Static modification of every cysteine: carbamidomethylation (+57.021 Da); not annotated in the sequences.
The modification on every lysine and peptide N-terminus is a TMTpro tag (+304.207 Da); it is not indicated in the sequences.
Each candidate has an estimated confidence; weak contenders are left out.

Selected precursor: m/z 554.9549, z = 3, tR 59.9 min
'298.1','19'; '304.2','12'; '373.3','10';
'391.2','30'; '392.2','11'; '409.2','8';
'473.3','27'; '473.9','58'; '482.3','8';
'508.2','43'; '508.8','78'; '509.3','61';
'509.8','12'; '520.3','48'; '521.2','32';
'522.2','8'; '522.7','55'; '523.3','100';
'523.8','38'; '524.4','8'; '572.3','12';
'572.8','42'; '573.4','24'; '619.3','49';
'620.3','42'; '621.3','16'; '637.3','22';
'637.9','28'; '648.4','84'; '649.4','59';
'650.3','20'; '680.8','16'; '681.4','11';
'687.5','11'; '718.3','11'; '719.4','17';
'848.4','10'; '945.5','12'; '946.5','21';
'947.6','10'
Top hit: EDVPAEVVESER (prob. 99%)
Precursor error: -0.2 ppm | Bonds covered: 6 of 11 | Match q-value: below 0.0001 | Species: Streptomyces formicae | Neutral mass: 1661.843 Da | Residues whose order the peaks leave open: E1-V3, P4-E6, E11-R12
Peak annotations: 304.2 -> y2 | 391.2 -> y3 | 520.3 -> y4 | 619.3 -> y5 | 718.3 -> y6 | 508.2 -> y9++ | 648.4 -> b3 | 945.5 -> b6 | 473.3 -> b6++ | 522.7 -> b7++ | 572.8 -> b8++ | 637.3 -> b9++ | 680.8 -> b10++ | 373.3 -> y3-H2O or b4++ | 392.2 -> y3 13C

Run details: Origin (species): Streptomyces formicae. Experimental condition: material: whole-cell biomass; medium: SFM agar; time: 5 days growth. The protease used was trypsin. MS instrument: Orbitrap Eclipse | fragmentation: CID. Expect fragment mass errors of up to 0.5 m/z.